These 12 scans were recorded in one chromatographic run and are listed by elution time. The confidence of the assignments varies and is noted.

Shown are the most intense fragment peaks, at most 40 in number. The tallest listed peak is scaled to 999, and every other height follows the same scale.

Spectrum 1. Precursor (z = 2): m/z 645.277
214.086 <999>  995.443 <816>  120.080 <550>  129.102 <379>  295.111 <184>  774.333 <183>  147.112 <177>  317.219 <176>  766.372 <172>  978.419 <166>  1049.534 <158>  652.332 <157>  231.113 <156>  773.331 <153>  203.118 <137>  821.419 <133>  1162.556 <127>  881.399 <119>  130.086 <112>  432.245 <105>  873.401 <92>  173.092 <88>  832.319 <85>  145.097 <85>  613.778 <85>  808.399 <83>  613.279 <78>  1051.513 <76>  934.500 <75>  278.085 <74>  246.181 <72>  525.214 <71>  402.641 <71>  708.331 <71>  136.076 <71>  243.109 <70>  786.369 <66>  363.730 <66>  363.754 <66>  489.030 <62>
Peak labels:
m/z 120.08: imm. F
m/z 129.10: y1-H2O+
m/z 130.09: y1-NH3+
m/z 136.08: imm. Y
m/z 147.11: y1+
m/z 231.11: b2-CH4SO+
m/z 246.18: y2+
m/z 295.11: b2+
m/z 317.22: y3+
m/z 432.25: y4+
m/z 613.28: prec-CH4SO++
m/z 613.78: prec-CH4SO++ isotope
m/z 652.33: y6+
m/z 766.37: y7+
m/z 881.40: y8+
m/z 978.42: y9-NH3+
m/z 995.44: y9+
Peptide call: FM(ox)NDNGYDAVK, 99%
Intensity explained: 54%

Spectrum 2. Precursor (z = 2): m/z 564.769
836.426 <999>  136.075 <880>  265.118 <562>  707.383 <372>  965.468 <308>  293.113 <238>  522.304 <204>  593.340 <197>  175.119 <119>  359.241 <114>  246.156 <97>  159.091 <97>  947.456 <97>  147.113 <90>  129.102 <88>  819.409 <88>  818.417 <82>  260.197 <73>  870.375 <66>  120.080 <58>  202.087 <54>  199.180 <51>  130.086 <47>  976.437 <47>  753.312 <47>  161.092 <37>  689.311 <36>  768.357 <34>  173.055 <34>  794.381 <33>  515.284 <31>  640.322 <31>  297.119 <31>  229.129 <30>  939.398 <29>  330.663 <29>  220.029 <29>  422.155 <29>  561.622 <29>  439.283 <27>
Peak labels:
m/z 136.08: imm. Y
m/z 175.12: y1+
m/z 229.13: y2-NH3+
m/z 246.16: y2+
m/z 265.12: a2+
m/z 293.11: b2+
m/z 359.24: y3+
m/z 422.16: b3+
m/z 522.30: y4+
m/z 593.34: y5+
m/z 707.38: y6+
m/z 818.42: y7-H2O+
m/z 836.43: y7+
m/z 947.46: y8-H2O+
m/z 965.47: y8+
Peptide call: YEENAYLAR, 99%
Intensity explained: 78%

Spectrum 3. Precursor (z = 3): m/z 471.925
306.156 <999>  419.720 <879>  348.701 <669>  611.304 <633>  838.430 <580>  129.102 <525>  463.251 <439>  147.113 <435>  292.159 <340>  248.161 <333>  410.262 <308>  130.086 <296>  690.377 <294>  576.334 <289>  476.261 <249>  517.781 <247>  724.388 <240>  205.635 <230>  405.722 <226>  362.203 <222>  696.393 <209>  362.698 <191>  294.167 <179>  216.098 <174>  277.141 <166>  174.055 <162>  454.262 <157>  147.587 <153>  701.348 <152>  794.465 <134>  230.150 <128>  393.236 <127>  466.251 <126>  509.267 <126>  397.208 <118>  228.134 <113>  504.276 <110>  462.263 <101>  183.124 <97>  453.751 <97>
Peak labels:
m/z 129.10: y1-H2O+
m/z 130.09: y1-NH3+
m/z 147.11: y1+
m/z 306.16: b6++
m/z 362.70: b7++
m/z 397.21: b8-H2O++
m/z 466.25: prec-NH3+++
m/z 611.30: b6+
m/z 696.39: a7+
m/z 724.39: b7+
Peptide call: HGTITTISEDVLK, 70%; anything else, 30%

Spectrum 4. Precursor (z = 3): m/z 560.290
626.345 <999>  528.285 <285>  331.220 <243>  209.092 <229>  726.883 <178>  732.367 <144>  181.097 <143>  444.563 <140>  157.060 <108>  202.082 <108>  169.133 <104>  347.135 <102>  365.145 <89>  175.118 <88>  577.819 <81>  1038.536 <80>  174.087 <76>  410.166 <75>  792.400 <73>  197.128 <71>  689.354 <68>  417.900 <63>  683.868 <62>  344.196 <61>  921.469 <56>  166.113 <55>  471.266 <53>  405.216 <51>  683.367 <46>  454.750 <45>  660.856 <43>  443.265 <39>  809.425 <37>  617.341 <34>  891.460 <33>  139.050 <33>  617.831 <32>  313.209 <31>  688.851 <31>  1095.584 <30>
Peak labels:
m/z 166.11: y2++
m/z 169.13: internal PV-CO
m/z 174.09: internal SN-CO
m/z 175.12: y1+
m/z 197.13: internal PV
m/z 202.08: internal SN
m/z 209.09: b2-H2O+
m/z 313.21: y2-H2O+
m/z 331.22: y2+
m/z 344.20: internal PVF
m/z 405.22: y6++
m/z 410.17: b4-H2O+
m/z 443.27: internal PVFV
m/z 454.75: y7++
m/z 528.29: y8++
m/z 577.82: y9++
m/z 617.34: y10-H2O++
m/z 617.83: y10-NH3++
m/z 626.35: y10++
m/z 683.37: y11++
m/z 683.87: y11++ isotope
m/z 726.88: y12++
m/z 792.40: y6-NH3+
m/z 809.43: y6+
m/z 891.46: y7-NH3+
m/z 1038.54: y8-NH3+
Peptide call: EPSNPVFVYSLDRR, 99%
Intensity explained: 74%

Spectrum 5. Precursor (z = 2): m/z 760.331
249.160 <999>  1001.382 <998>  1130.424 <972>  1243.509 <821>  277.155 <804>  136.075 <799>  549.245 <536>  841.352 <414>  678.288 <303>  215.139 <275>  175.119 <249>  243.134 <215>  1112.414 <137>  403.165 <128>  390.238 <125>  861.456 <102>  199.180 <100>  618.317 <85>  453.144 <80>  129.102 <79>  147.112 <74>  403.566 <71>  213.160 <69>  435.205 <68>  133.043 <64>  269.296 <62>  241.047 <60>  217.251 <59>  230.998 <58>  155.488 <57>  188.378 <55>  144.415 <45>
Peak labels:
m/z 133.04: imm. C(cam)
m/z 136.08: imm. Y
m/z 175.12: y1+
m/z 215.14: internal LE-CO
m/z 243.13: internal LE
m/z 249.16: a2+
m/z 277.16: b2+
m/z 390.24: b3+
m/z 403.17: internal LEC(cam)
m/z 435.21: y3+
m/z 453.14: internal EC(cam)Y
m/z 549.25: y5+
m/z 678.29: y6+
m/z 841.35: y7+
m/z 1001.38: y8+
m/z 1112.41: y9-H2O+
m/z 1130.42: y9+
m/z 1243.51: y10+
Peptide call: YLLEC(cam)YEGGMER, 99%
Intensity explained: 89%

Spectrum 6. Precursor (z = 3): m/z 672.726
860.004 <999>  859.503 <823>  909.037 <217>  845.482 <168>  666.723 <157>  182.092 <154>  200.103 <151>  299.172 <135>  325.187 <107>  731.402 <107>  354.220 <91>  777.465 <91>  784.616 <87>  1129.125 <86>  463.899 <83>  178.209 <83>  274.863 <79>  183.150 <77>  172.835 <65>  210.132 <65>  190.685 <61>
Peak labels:
m/z 182.09: b2-H2O+
m/z 200.10: b2+
m/z 299.17: b3+
m/z 666.72: prec-H2O+++
m/z 731.40: y7+
m/z 859.50: y16++
m/z 860.00: y16++ isotope
m/z 909.04: y17++
Peptide call: QAVPLIRPEAPIVGTGLER, 60%; anything else, 40%

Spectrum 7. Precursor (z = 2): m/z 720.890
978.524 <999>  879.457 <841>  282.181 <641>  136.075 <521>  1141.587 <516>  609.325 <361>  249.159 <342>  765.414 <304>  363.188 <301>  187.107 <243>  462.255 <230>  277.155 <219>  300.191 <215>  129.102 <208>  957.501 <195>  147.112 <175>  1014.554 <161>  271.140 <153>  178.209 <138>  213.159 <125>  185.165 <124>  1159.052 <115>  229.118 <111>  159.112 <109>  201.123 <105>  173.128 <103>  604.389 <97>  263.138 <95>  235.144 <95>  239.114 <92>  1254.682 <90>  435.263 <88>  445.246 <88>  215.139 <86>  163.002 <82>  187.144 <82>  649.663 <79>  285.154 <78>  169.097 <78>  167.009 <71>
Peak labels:
m/z 129.10: y1-H2O+
m/z 136.08: imm. Y
m/z 147.11: y1+
m/z 159.11: a2+
m/z 169.10: b2-H2O+
m/z 173.13: internal SL-CO
m/z 187.11: b2+
m/z 201.12: internal SL
m/z 235.14: internal YV-CO
m/z 249.16: internal LY-CO
m/z 263.14: internal YV
m/z 271.14: internal VNG
m/z 277.16: internal LY
m/z 282.18: b3-H2O+
m/z 300.19: b3+
m/z 363.19: y3+
m/z 445.25: b4-H2O+
m/z 462.26: y4+
m/z 609.33: y5+
m/z 765.41: y7+
m/z 879.46: y8+
m/z 978.52: y9+
m/z 1141.59: y10+
m/z 1254.68: y11+
Peptide call: VSLYVNGVFVSEK, 99%
Intensity explained: 80%

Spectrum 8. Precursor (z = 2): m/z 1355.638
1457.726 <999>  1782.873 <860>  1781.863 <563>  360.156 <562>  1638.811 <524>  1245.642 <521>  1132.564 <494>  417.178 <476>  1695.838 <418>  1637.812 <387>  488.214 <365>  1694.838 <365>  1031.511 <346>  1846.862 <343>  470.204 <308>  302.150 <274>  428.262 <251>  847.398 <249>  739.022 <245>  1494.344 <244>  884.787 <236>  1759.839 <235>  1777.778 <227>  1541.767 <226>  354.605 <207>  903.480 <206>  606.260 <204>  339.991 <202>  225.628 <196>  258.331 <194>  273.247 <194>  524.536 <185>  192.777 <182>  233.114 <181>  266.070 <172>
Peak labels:
m/z 302.15: internal GPF
m/z 360.16: internal PFD
m/z 417.18: internal GPFD
m/z 428.26: y4+
m/z 470.20: b5-H2O+
m/z 488.21: b5+
m/z 847.40: b8-H2O+
m/z 1031.51: y10+
m/z 1132.56: y11+
m/z 1245.64: y12+
m/z 1457.73: y14+
m/z 1637.81: y16-CH4SO+
m/z 1638.81: y16-CH4SO+ isotope
m/z 1694.84: y17-CH4SO+
m/z 1695.84: y17-CH4SO+ isotope
m/z 1781.86: y18-CH4SO+
m/z 1782.87: y18-CH4SO+ isotope
Peptide call: AGPFDYTISGPM(ox)PDITESTTNAGPVR, 60%; anything else, 40%

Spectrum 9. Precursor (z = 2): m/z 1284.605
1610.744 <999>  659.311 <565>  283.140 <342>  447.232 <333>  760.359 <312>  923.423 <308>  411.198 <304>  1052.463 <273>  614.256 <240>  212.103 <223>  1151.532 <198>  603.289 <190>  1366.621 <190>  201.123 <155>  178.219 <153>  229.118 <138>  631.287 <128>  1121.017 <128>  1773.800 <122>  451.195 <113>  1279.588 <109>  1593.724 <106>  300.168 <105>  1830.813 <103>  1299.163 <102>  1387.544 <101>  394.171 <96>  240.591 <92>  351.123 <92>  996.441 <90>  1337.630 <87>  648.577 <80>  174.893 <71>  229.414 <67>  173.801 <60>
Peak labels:
m/z 201.12: a2+
m/z 212.10: internal PN
m/z 229.12: b2+
m/z 283.14: internal PNA
m/z 411.20: internal PNAQ
m/z 447.23: y4+
m/z 631.29: y11-H2O++
m/z 659.31: y6+
m/z 760.36: y7+
m/z 923.42: y8+
m/z 1052.46: y9+
m/z 1121.02: y20++
m/z 1151.53: y10+
m/z 1279.59: y11+
m/z 1366.62: y12+
m/z 1593.72: y14-NH3+
m/z 1610.74: y14+
m/z 1773.80: y15+
m/z 1830.81: y16+
Peptide call: DLVPNAQGYPFSQVEYTPDNTGR, 99%
Intensity explained: 74%

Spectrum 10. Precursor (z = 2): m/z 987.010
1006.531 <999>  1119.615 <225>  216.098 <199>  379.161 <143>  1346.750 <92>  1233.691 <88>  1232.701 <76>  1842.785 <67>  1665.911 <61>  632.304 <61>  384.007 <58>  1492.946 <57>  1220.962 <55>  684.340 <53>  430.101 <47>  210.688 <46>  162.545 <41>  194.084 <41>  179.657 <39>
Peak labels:
m/z 216.10: b2+
m/z 379.16: b3+
m/z 632.30: internal PGTYNV
m/z 1006.53: y9+
m/z 1119.62: y10+
m/z 1232.70: y11+
m/z 1346.75: y12+
Peptide call: SQYFTNLLPGTYNVTVR, 90%
Intensity explained: 73%

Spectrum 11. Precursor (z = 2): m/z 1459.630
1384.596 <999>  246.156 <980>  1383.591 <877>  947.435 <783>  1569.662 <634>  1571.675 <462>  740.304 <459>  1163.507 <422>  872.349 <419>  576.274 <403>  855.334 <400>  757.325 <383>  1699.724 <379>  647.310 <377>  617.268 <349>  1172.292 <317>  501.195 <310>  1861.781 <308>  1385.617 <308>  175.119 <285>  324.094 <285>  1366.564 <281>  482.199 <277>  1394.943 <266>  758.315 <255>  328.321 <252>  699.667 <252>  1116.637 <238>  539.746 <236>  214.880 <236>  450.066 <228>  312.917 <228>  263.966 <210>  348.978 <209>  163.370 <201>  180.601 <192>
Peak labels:
m/z 175.12: y1+
m/z 246.16: y2+
m/z 501.20: b6-NH3+
m/z 576.27: y5+
m/z 647.31: y6+
m/z 757.33: b8-H2O+
m/z 758.32: b8-NH3+
m/z 872.35: b9-NH3+
m/z 947.44: y8+
m/z 1163.51: y10+
m/z 1366.56: y12-NH3+
m/z 1383.59: y12+
m/z 1384.60: y12+ isotope
m/z 1569.66: y13+
m/z 1861.78: y15+
Peptide call: SGTGTNWANPAYEWGYTDNWANTDAR, 90%
Intensity explained: 56%

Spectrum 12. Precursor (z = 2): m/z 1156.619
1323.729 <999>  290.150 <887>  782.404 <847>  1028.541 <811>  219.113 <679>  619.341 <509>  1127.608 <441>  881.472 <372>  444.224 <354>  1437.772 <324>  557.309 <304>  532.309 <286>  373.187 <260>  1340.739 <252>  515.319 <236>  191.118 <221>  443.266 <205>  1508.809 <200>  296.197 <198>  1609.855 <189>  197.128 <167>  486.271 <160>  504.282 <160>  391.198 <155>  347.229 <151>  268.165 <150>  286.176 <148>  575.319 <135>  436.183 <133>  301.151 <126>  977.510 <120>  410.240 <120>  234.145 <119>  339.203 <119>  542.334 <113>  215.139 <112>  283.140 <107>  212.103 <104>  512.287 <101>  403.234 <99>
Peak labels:
m/z 191.12: a2+
m/z 197.13: internal PV
m/z 212.10: internal NP
m/z 215.14: internal LT
m/z 219.11: b2+
m/z 234.15: y2+
m/z 268.17: internal ALT-H2O
m/z 283.14: internal ANP
m/z 286.18: internal ALT
m/z 290.15: b3+
m/z 296.20: internal PVV
m/z 301.15: internal TAQ
m/z 347.23: y3+
m/z 403.23: b4+
m/z 410.24: internal NPVV
m/z 436.18: internal YSGQ
m/z 443.27: internal PVVF
m/z 486.27: b5-H2O+
m/z 504.28: b5+
m/z 532.31: y5+
m/z 542.33: internal PVVFV
m/z 557.31: b6-H2O+
m/z 575.32: b6+
m/z 619.34: y6+
m/z 782.40: y7+
m/z 881.47: y8+
m/z 1028.54: y9+
m/z 1127.61: y10+
m/z 1323.73: y12+
m/z 1437.77: y13+
m/z 1508.81: y14+
m/z 1609.86: y15+
Peptide call: AFALTAQTANPVVFVYSGQLSK, 99%
Intensity explained: 86%

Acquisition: Organism: Flavobacterium johnsoniae UW101. Digestion protease: trypsin. The measurements were made on Orbitrap Fusion Lumos.